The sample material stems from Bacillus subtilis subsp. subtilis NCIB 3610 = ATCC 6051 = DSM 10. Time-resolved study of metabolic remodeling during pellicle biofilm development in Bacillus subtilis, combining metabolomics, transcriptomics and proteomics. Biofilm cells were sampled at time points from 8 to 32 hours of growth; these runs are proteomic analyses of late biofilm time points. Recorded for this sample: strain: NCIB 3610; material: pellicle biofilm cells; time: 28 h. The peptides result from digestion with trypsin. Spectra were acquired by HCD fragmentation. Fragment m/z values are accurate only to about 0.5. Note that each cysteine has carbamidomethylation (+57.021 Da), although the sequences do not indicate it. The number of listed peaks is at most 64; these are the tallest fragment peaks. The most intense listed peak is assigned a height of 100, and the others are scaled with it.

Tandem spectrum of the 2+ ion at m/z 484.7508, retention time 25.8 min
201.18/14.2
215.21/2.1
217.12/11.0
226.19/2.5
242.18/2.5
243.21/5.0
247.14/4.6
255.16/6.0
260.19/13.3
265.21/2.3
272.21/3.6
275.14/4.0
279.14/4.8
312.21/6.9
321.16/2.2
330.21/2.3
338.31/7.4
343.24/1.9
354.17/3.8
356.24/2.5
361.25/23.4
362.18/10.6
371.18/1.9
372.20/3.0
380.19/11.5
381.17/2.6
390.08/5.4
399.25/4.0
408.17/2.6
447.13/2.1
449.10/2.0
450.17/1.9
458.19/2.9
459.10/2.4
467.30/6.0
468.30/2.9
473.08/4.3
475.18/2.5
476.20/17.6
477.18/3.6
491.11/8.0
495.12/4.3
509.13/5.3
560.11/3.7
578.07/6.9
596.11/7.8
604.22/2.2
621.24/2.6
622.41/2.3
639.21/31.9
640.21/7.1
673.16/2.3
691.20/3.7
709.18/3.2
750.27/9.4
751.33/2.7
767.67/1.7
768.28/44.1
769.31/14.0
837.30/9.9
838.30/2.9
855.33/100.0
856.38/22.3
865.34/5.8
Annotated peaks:
  260.19 y2 +LK
  361.25 y3 +T
  476.20 y4 +D
  639.21 y5 +Y
  768.28 y6 +E
  855.33 y7 +S
  201.18 b2 +LS
  330.21 b3 +E
  709.18 b6 +YDT
  242.18 y2-H2O
  243.21 y2-NH3
  343.24 y3-H2O
  458.19 y4-H2O
  621.24 y5-H2O
  750.27 y6-H2O
  837.30 y7-H2O
  312.21 b3-H2O
  475.18 b4-H2O
  691.20 b6-H2O
  477.18 y4 iso1
  640.21 y5 iso1
  769.31 y6 iso1
  856.38 y7 iso1
Suggested sequence: LSEYDTLK, 99%
Modifications: none | Calculated mass: 967.4862 Da | Cleavages seen: 6 of 7 | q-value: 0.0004 | Protein: Putative efflux system component YknX (yknX, O31710) | Residues: 225-232 | Taxon: Bacillus subtilis